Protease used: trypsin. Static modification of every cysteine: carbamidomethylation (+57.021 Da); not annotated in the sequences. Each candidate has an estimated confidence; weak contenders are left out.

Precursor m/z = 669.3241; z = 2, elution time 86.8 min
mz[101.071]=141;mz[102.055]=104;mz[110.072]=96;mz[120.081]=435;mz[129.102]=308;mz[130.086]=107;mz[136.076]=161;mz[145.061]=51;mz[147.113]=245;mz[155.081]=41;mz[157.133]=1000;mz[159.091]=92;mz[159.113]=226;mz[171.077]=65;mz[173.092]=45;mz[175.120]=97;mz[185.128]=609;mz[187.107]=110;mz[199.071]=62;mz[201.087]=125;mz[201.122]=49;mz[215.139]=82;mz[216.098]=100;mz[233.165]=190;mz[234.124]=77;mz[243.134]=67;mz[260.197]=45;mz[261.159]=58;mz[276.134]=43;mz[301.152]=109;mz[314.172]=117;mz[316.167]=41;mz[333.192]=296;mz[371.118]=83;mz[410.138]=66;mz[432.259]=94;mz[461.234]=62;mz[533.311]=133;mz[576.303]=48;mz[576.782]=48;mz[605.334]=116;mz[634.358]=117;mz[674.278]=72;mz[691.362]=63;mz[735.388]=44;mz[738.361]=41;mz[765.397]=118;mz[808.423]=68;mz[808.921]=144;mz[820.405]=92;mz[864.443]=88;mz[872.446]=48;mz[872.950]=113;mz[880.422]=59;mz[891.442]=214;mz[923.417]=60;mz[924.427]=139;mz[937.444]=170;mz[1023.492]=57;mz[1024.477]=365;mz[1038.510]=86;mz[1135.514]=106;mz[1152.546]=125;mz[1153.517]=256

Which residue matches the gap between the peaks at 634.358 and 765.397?
Measured gap 131.039 versus residue mass 131.040: a match to methionine (M).

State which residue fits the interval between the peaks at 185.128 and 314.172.
gap=129.044; residue=glutamate (E); residue mass=129.043

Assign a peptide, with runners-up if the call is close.
1. ALESGDMTTVWK [99%]

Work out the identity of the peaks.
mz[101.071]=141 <?>;mz[102.055]=104 <Imm-E>;mz[110.072]=96 <?>;mz[120.081]=435 <?>;mz[129.102]=308 <y1-H2O>;mz[130.086]=107 <y1-NH3>;mz[136.076]=161 <?>;mz[145.061]=51 <internal SG>;mz[147.113]=245 <y1>;mz[155.081]=41 <?>;mz[157.133]=1000 <a2>;mz[159.091]=92 <Imm-W>;mz[159.113]=226 <?>;mz[171.077]=65 <?>;mz[173.092]=45 <?>;mz[175.120]=97 <?>;mz[185.128]=609 <b2>;mz[187.107]=110 <?>;mz[199.071]=62 <?>;mz[201.087]=125 <?>;mz[201.122]=49 <internal TV>;mz[215.139]=82 <internal LE-CO>;mz[216.098]=100 <?>;mz[233.165]=190 <?>;mz[234.124]=77 <?>;mz[243.134]=67 <internal LE>;mz[260.197]=45 <?>;mz[261.159]=58 <?>;mz[276.134]=43 <?>;mz[301.152]=109 <?>;mz[314.172]=117 <b3>;mz[316.167]=41 <y2-NH3>;mz[333.192]=296 <y2>;mz[371.118]=83 <?>;mz[410.138]=66 <?>;mz[432.259]=94 <y3>;mz[461.234]=62 <?>;mz[533.311]=133 <y4>;mz[576.303]=48 <?>;mz[576.782]=48 <?>;mz[605.334]=116 <?>;mz[634.358]=117 <y5>;mz[674.278]=72 <?>;mz[691.362]=63 <?>;mz[735.388]=44 <?>;mz[738.361]=41 <?>;mz[765.397]=118 <y6>;mz[808.423]=68 <?>;mz[808.921]=144 <?>;mz[820.405]=92 <?>;mz[864.443]=88 <?>;mz[872.446]=48 <?>;mz[872.950]=113 <?>;mz[880.422]=59 <y7>;mz[891.442]=214 <?>;mz[923.417]=60 <?>;mz[924.427]=139 <?>;mz[937.444]=170 <y8>;mz[1023.492]=57 <?>;mz[1024.477]=365 <y9>;mz[1038.510]=86 <?>;mz[1135.514]=106 <y10-H2O>;mz[1152.546]=125 <?>;mz[1153.517]=256 <y10>